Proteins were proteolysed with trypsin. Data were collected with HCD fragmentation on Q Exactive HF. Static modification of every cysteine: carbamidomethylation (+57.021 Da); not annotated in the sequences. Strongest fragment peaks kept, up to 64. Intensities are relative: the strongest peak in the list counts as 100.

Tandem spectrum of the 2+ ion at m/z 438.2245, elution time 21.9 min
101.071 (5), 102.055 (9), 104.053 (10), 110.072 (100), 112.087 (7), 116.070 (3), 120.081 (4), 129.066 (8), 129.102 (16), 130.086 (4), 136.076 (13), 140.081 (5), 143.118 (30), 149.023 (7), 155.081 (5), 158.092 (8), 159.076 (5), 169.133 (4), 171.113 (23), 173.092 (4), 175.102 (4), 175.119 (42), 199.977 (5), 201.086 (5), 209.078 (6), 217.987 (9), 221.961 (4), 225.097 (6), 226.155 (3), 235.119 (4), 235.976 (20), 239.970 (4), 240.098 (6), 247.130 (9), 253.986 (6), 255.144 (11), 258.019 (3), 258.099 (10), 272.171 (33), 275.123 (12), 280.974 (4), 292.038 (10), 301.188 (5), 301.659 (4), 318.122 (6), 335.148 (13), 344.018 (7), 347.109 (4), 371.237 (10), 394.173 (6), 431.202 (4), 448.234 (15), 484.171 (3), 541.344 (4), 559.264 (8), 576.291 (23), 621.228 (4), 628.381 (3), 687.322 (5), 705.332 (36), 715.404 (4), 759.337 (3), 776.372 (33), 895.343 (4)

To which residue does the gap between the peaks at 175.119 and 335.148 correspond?
Delta = 160.029; match: cysteine (C) with carbamidomethylation (residue mass 160.031).

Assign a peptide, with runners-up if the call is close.
VAEQLCR - very strong, 99%

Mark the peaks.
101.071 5 Q immonium
102.055 9 E immonium
104.053 10 n/a
110.072 100 n/a
112.087 7 R-NH3 immonium
116.070 3 n/a
120.081 4 n/a
129.066 8 n/a
129.102 16 n/a
130.086 4 n/a
136.076 13 n/a
140.081 5 n/a
143.118 30 a2
149.023 7 n/a
155.081 5 n/a
158.092 8 y1-NH3
159.076 5 n/a
169.133 4 n/a
171.113 23 b2
173.092 4 n/a
175.102 4 n/a
175.119 42 y1
199.977 5 n/a
201.086 5 n/a
209.078 6 n/a
217.987 9 n/a
221.961 4 n/a
225.097 6 n/a
226.155 3 n/a
235.119 4 n/a
235.976 20 n/a
239.970 4 n/a
240.098 6 n/a
247.130 9 n/a
253.986 6 n/a
255.144 11 n/a
258.019 3 n/a
258.099 10 n/a
272.171 33 n/a
275.123 12 n/a
280.974 4 n/a
292.038 10 n/a
301.188 5 n/a
301.659 4 n/a
318.122 6 y2-NH3
335.148 13 y2
344.018 7 n/a
347.109 4 n/a
371.237 10 n/a
394.173 6 n/a
431.202 4 y3-NH3
448.234 15 y3
484.171 3 n/a
541.344 4 n/a
559.264 8 y4-NH3
576.291 23 y4
621.228 4 n/a
628.381 3 n/a
687.322 5 y5-H2O
705.332 36 y5
715.404 4 n/a
759.337 3 y6-NH3
776.372 33 y6
895.343 4 n/a

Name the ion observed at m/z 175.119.
The signal at m/z 175.119 corresponds to y1, namely the last residue (R), charge 1+.

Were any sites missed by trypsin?
Zero.

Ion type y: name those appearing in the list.
y1, y2, y3, y4, y5 and y6.

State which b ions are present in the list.
b2.